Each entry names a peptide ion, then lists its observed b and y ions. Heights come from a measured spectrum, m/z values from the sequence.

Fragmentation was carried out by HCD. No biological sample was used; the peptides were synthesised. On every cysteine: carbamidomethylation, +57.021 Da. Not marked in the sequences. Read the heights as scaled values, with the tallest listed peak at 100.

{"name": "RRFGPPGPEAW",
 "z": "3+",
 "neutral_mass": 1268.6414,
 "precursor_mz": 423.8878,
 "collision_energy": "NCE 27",
 "mass": [205.097, 276.134, 307.680, 313.210, 356.206, 384.717, 433.243, 460.278, 497.764, 517.299, 533.283, 768.426, 994.522],
 "RelativeIntensity": [18, 5, 1, 1, 1, 9, 2, 1, 100, 1, 45, 1, 1],
 "annotation": ["y1", "y2", "b5^2", "b2", "b6^2", "b7^2", "b8^2", "b3", "b9^2", "b4", "b10^2", "b7", "b9"]}

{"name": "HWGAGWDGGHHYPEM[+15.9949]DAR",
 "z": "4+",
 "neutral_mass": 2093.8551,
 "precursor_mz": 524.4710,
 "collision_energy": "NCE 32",
 "mass": [175.119, 246.156, 324.146, 361.183, 367.661, 452.204, 508.218, 509.226, 599.750, 643.273, 681.282, 695.305, 700.786, 734.314, 810.332, 897.377, 1034.436, 1061.434],
 "RelativeIntensity": [39, 100, 48, 12, 43, 14, 25, 88, 13, 43, 27, 9, 53, 61, 10, 25, 10, 12],
 "annotation": ["y1", "y2", "b2", "y3", "y6^2", "b4", "y4", "b5", "b11^2", "y11^2", "b12^2", "b6", "y12^2", "y6", "b7", "y7", "y8", "b10"]}

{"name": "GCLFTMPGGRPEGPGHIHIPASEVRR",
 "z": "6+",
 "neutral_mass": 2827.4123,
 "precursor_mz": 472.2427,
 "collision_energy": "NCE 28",
 "mass": [175.119, 215.648, 218.059, 272.156, 280.169, 323.685, 331.143, 331.220, 355.537, 359.204, 393.232, 407.730, 430.288, 438.918, 464.272, 478.212, 490.276, 509.283, 532.802, 579.260, 584.648, 589.344, 646.363, 655.689, 657.873, 674.696, 686.384, 707.047, 717.400, 763.421, 784.410, 814.453],
 "RelativeIntensity": [15, 48, 44, 4, 1, 1, 28, 1, 20, 2, 14, 100, 3, 10, 35, 10, 4, 21, 94, 45, 7, 30, 2, 4, 3, 23, 5, 37, 2, 2, 2, 21],
 "annotation": ["y1", "y3^2", "b2", "y7^3", "y4^2", "y5^2", "b3", "y2", "y9^3", "y6^2", "y10^3", "y7^2", "y3", "y11^3", "y8^2", "b4", "y13^3", "y14^3", "y9^2", "b5", "y16^3", "y10^2", "y5", "y18^3", "y11^2", "y19^3", "y12^2", "y20^3", "y6", "y14^2", "y22^3", "y7"]}

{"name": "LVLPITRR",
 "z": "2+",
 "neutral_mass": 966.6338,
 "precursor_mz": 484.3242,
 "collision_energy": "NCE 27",
 "mass": [175.119, 213.160, 321.706, 326.244, 331.220, 378.248, 427.782, 432.268, 545.352, 642.405, 755.489, 793.529, 854.557],
 "RelativeIntensity": [31, 87, 100, 15, 2, 95, 14, 4, 5, 91, 20, 15, 1],
 "annotation": ["y1", "b2", "y5^2", "b3", "y2", "y6^2", "y7^2", "y3", "y4", "y5", "y6", "b7", "y7"]}